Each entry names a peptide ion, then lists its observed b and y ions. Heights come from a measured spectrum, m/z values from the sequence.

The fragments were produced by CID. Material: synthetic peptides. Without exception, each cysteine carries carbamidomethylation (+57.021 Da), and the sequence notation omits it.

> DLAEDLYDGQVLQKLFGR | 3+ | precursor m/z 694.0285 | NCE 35
  229.118 / 122 b2
  232.140 / 6 y2
  300.155 / 80 b3
  310.698 / 8 y5^2
  374.727 / 9 y6^2
  379.209 / 41 y3
  429.198 / 57 b4
  431.269 / 34 y7^2
  480.803 / 24 y8^2
  492.293 / 14 y4
  544.225 / 35 b5
  573.343 / 102 y10^2
  620.388 / 5 y5
  657.309 / 105 b6
  712.388 / 263 y12^2
  748.446 / 2 y6
  768.930 / 157 y13^2
  820.372 / 38 b7
  826.444 / 287 y14^2
  861.531 / 2 y7
  890.965 / 397 y15^2
  924.973 / 4 b16^2
  926.484 / 1000 y16^2
  935.399 / 15 b8
  960.599 / 1 y8
  992.421 / 2 b9
  1088.657 / 1 y9
  1120.479 / 5 b10
  1145.679 / 5 y10
  1219.548 / 7 b11
  1260.706 / 1 y11
  1332.632 / 5 b12
  1460.690 / 6 b13
  1701.869 / 1 b15

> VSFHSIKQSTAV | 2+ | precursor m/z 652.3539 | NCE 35
  187.108 / 6 b2
  189.123 / 20 y2
  290.171 / 35 y3
  317.182 / 20 y6^2
  334.176 / 19 b3
  336.179 / 17 b6^2
  377.203 / 207 y4
  400.227 / 62 b7^2
  417.240 / 27 y8^2
  464.256 / 33 b8^2
  471.235 / 334 b4
  485.769 / 367 y9^2
  505.262 / 605 y5
  507.772 / 85 b9^2
  558.267 / 555 b5
  558.296 / 555 b10^2
  559.304 / 575 y10^2
  593.814 / 1000 b11^2
  602.820 / 253 y11^2
  633.357 / 823 y6
  671.351 / 361 b6
  746.441 / 179 y7
  799.446 / 164 b7
  833.473 / 440 y8
  927.505 / 920 b8
  970.532 / 183 y9
  1014.537 / 112 b9
  1115.584 / 64 b10
  1117.600 / 65 y10
  1186.621 / 8 b11
  1204.632 / 2 y11

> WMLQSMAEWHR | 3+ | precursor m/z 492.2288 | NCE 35
  156.593 / 3 y2^2
  175.119 / 16 y1
  249.632 / 21 y3^2
  312.178 / 25 y2
  314.154 / 23 y4^2
  318.127 / 79 b2
  349.672 / 77 y5^2
  415.192 / 37 y6^2
  431.211 / 17 b3
  458.708 / 46 y7^2
  498.257 / 53 y3
  522.738 / 75 y8^2
  559.270 / 11 b4
  579.280 / 1000 y9^2
  627.300 / 50 y4
  644.800 / 421 y10^2
  646.302 / 19 b5
  650.784 / 7 b10^2
  698.337 / 61 y5
  777.342 / 7 b6
  829.377 / 7 y6
  848.379 / 3 b7
  916.409 / 26 y7
  977.422 / 5 b8
  1044.468 / 1 y8
  1157.552 / 1 y9
  1163.501 / 1 b9

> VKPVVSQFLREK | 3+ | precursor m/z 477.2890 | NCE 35
  147.113 / 23 y1
  228.171 / 1000 b2
  262.184 / 4 b5^2
  273.174 / 3 y4^2
  276.155 / 14 y2
  325.223 / 10 b3
  346.708 / 19 y5^2
  369.729 / 8 b7^2
  410.737 / 23 y6^2
  424.292 / 15 b4
  432.257 / 44 y3
  443.263 / 20 b8^2
  454.253 / 53 y7^2
  499.805 / 2 b9^2
  503.788 / 90 y8^2
  523.360 / 12 b5
  545.341 / 46 y4
  553.322 / 75 y9^2
  577.856 / 28 b10^2
  610.392 / 8 b6
  642.377 / 121 b11^2
  665.896 / 131 y11^2
  692.409 / 52 y5
  738.451 / 18 b7
  820.468 / 5 y6
  885.519 / 5 b8
  907.500 / 26 y7
  1006.568 / 19 y8
  1105.636 / 3 y9

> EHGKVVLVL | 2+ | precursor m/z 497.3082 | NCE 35
  231.170 / 213 y2
  267.109 / 123 b2
  276.150 / 1 b5^2
  324.130 / 17 b3
  325.685 / 32 b6^2
  344.254 / 105 y3
  364.257 / 7 y7^2
  382.227 / 77 b7^2
  431.761 / 1000 b8^2
  432.787 / 427 y8^2
  443.323 / 47 y4
  452.225 / 19 b4
  542.391 / 13 y5
  551.294 / 30 b5
  650.362 / 128 b6
  670.486 / 18 y6
  727.508 / 288 y7
  763.446 / 114 b7
  862.515 / 53 b8
  864.567 / 1 y8

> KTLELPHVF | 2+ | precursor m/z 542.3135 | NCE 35
  166.086 / 17 y1
  230.150 / 17 b2
  250.137 / 1 y4^2
  265.155 / 94 y2
  341.710 / 4 b6^2
  343.234 / 11 b3
  371.200 / 3 y6^2
  402.214 / 68 y3
  410.240 / 1000 b7^2
  427.742 / 7 y7^2
  459.774 / 722 b8^2
  472.277 / 50 b4
  478.266 / 4 y8^2
  499.266 / 221 y4
  585.361 / 141 b5
  612.350 / 88 y5
  682.413 / 37 b6
  741.393 / 45 y6
  819.472 / 288 b7
  854.477 / 107 y7
  918.541 / 24 b8
  955.525 / 250 y8

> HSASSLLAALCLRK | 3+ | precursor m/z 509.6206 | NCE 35
  147.113 / 16 y1
  152.111 / 3 y2^2
  192.087 / 2 b4^2
  225.098 / 80 b2
  288.668 / 33 y4^2
  292.145 / 15 b6^2
  296.135 / 14 b3
  303.214 / 32 y2
  345.210 / 110 y5^2
  348.687 / 107 b7^2
  380.729 / 140 y6^2
  383.167 / 10 b4
  384.206 / 202 b8^2
  416.247 / 249 y7^2
  416.298 / 249 y3
  419.725 / 107 b9^2
  470.199 / 29 b5
  472.789 / 55 y8^2
  476.267 / 23 b10^2
  556.282 / 12 b11^2
  572.847 / 7 y10^2
  576.329 / 317 y4
  583.283 / 230 b6
  616.363 / 89 y11^2
  651.882 / 544 y12^2
  689.413 / 219 y5
  690.874 / 214 b13^2
  695.398 / 1000 y13^2
  696.367 / 284 b7
  760.450 / 212 y6
  767.405 / 80 b8
  831.487 / 156 y7
  838.442 / 105 b9
  944.571 / 26 y8
  951.526 / 10 b10
  1057.655 / 2 y9
  1231.719 / 3 y11

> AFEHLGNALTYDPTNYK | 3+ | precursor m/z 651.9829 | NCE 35
  219.113 / 22 b2
  243.111 / 1 b4^2
  263.137 / 1 y4^2
  310.176 / 68 y2
  311.663 / 92 y5^2
  348.155 / 13 b3
  369.177 / 23 y6^2
  385.185 / 12 b7^2
  420.704 / 130 b8^2
  424.219 / 27 y3
  450.709 / 143 y7^2
  477.246 / 392 b9^2
  485.214 / 31 b4
  501.232 / 457 y8^2
  525.267 / 34 y4
  527.769 / 742 b10^2
  557.774 / 123 y9^2
  593.293 / 17 y10^2
  598.298 / 82 b5
  609.301 / 211 b11^2
  622.320 / 1000 y5
  650.314 / 10 y11^2
  655.320 / 10 b6
  666.815 / 507 b12^2
  678.825 / 15 y12^2
  735.367 / 13 y13^2
  737.346 / 818 y6
  765.865 / 24 b14^2
  769.363 / 70 b7
  803.897 / 6 y14^2
  822.886 / 130 b15^2
  840.400 / 426 b8
  868.418 / 22 y15^2
  900.410 / 774 y7
  904.418 / 100 b16^2
  953.484 / 408 b9
  1001.457 / 931 y8
  1054.532 / 130 b10
  1114.542 / 48 y9
  1185.579 / 1 y10
  1217.595 / 9 b11
  1299.622 / 1 y11
  1332.622 / 18 b12
  1429.675 / 1 b13

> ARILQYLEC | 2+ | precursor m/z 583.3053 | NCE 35
  179.048 / 333 y1
  228.146 / 101 b2
  308.091 / 385 y2
  341.230 / 48 b3
  373.221 / 49 b6^2
  421.175 / 256 y3
  429.763 / 72 b7^2
  454.314 / 283 b4
  494.285 / 188 b8^2
  712.297 / 160 y5
  745.436 / 293 b6
  825.381 / 7 y6
  858.520 / 1000 b7
  938.465 / 48 y7
  987.562 / 877 b8

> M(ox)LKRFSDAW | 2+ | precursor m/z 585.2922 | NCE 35
  205.097 / 322 y1
  261.127 / 88 b2
  273.165 / 33 b4^2
  276.134 / 246 y2
  346.699 / 13 b5^2
  389.222 / 29 b3
  390.215 / 104 b6^2
  391.161 / 74 y3
  391.185 / 74 y6^2
  447.729 / 779 b7^2
  455.233 / 136 y7^2
  478.193 / 26 y4
  483.247 / 1000 b8^2
  511.775 / 224 y8^2
  545.323 / 830 b4
  625.262 / 57 y5
  692.391 / 150 b5
  779.423 / 136 b6
  781.363 / 300 y6
  894.450 / 395 b7
  909.458 / 285 y7
  965.487 / 277 b8
  1022.542 / 81 y8

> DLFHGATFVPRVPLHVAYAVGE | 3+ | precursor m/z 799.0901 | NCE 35
  229.118 / 9 b2
  257.126 / 7 b4^2
  304.150 / 87 y3
  321.156 / 11 b6^2
  375.187 / 84 y4
  376.187 / 36 b3
  423.211 / 29 y8^2
  445.214 / 30 b8^2
  513.246 / 139 b4
  528.280 / 16 y10^2
  538.251 / 114 y5
  543.274 / 37 b10^2
  570.267 / 106 b5
  609.288 / 121 y6
  641.304 / 130 b6
  655.864 / 77 y12^2
  704.391 / 135 y13^2
  708.356 / 201 y7
  719.385 / 113 b13^2
  742.352 / 211 b7
  775.928 / 418 b14^2
  827.459 / 93 y15^2
  844.457 / 611 b15^2
  845.415 / 257 y8
  877.983 / 111 y16^2
  889.420 / 141 b8
  893.991 / 438 b16^2
  913.502 / 111 y17^2
  929.510 / 747 b17^2
  942.012 / 308 y18^2
  958.499 / 32 y9
  988.489 / 203 b9
  1010.542 / 746 y19^2
  1011.041 / 746 b18^2
  1046.560 / 1000 b19^2
  1055.552 / 95 y10
  1084.076 / 197 y20^2
  1085.542 / 77 b10
  1096.094 / 372 b20^2
  1124.605 / 207 b21^2
  1140.618 / 25 y21^2
  1154.620 / 27 y11
  1241.643 / 20 b11
  1340.711 / 31 b12
  1407.774 / 42 y13
  1437.764 / 8 b13
  1550.848 / 4 b14
  1653.911 / 2 y15
  1687.907 / 1 b15

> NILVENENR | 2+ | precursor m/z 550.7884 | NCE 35
  175.119 / 9 y1
  228.134 / 233 b2
  289.162 / 37 y2
  331.149 / 1 y5^2
  341.218 / 364 b3
  380.683 / 2 y6^2
  418.204 / 28 y3
  437.225 / 87 y7^2
  440.287 / 210 b4
  493.767 / 29 y8^2
  532.247 / 131 y4
  569.329 / 55 b5
  661.290 / 488 y5
  683.372 / 14 b6
  760.358 / 600 y6
  812.415 / 26 b7
  873.442 / 1000 y7
  926.458 / 16 b8
  986.527 / 1 y8

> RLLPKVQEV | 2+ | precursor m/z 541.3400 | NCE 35
  247.129 / 32 y2
  270.192 / 54 b2
  304.716 / 10 b5^2
  350.205 / 1 y6^2
  354.250 / 48 b6^2
  375.187 / 87 y3
  383.277 / 1000 b3
  418.279 / 101 b7^2
  463.289 / 10 y8^2
  474.256 / 264 y4
  480.329 / 71 b4
  482.801 / 537 b8^2
  602.351 / 22 y5
  608.424 / 290 b5
  699.404 / 278 y6
  707.493 / 527 b6
  812.488 / 18 y7
  835.551 / 138 b7
  925.572 / 23 y8
  964.594 / 16 b8

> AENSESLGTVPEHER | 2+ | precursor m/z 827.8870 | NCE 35
  304.162 / 15 y2
  315.130 / 10 b3
  402.162 / 7 b4
  441.220 / 89 y3
  519.272 / 4 y9^2
  531.205 / 26 b5
  570.263 / 17 y4
  618.237 / 17 b6
  627.310 / 14 y11^2
  667.316 / 1000 y5
  670.826 / 23 y12^2
  676.310 / 11 b13^2
  727.847 / 115 y13^2
  731.321 / 30 b7
  766.384 / 161 y6
  788.342 / 48 b8
  792.368 / 56 y14^2
  867.432 / 78 y7
  889.390 / 29 b9
  924.453 / 351 y8
  988.458 / 54 b10
  1037.537 / 90 y9
  1085.511 / 1 b11
  1124.569 / 146 y10
  1214.554 / 11 b12
  1253.612 / 10 y11
  1340.644 / 17 y12
  1351.612 / 16 b13
  1454.687 / 1 y13
  1480.655 / 34 b14